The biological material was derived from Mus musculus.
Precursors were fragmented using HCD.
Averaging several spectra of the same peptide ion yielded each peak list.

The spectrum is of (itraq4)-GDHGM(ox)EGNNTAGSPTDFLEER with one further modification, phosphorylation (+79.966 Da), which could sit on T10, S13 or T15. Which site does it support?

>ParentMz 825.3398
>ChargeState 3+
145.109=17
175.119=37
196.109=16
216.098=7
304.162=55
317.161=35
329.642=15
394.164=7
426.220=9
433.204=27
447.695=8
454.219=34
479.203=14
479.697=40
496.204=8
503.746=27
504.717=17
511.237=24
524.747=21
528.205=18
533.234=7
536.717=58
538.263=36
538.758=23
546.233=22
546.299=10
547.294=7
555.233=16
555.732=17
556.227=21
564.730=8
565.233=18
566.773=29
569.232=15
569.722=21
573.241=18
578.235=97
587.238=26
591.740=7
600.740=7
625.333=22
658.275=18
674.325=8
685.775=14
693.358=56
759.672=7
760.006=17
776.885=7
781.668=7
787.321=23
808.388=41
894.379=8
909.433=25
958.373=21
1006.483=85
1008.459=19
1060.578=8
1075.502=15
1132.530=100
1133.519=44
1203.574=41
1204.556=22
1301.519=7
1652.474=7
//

Modification at S13 explains y8(2+) at 503.746, y7 at 909.433 and y8 at 1006.483; modification at T15 does not. A fit to b10(2+) at 587.238 and b12 at 1301.519 is obtained with S13 and not with T10. (itraq4)-GDHGM(ox)EGNNTAGS(ph)PTDFLEER, with S13 as the site.

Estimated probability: 99%
Fragment annotation: 1132.53 is y10-H3PO4; 578.24 is b10-H2O(2+); 1006.48 is y8; 536.72 is b9(2+); 693.36 is y5; 304.16 is y2; 1133.52 is y10-H3PO4 isotope; 808.39 is y6; 1203.57 is y11-H3PO4; 479.70 is b8(2+); 175.12 is y1; 538.26 is y9-H3PO4(2+); 317.16 is b2; 454.22 is b3; 566.77 is y10-H3PO4(2+); 433.20 is y3; 503.75 is y8(2+); 587.24 is b10(2+); 909.43 is y7; 511.24 is b4; 538.76 is y9-H3PO4(2+) isotope; 787.32 is b6; 958.37 is b8; 528.21 is b9-NH3(2+); 658.28 is b5; 145.11 is tag ion; 329.64 is b5(2+); 1075.50 is y9-H3PO4; 685.78 is b13-H3PO4(2+); 546.30 is y4; 426.22 is a3; 894.38 is b8-CH4SO; 1301.52 is b12; 216.10 is internal-NT; 547.29 is y4 isotope; 394.16 is b6(2+)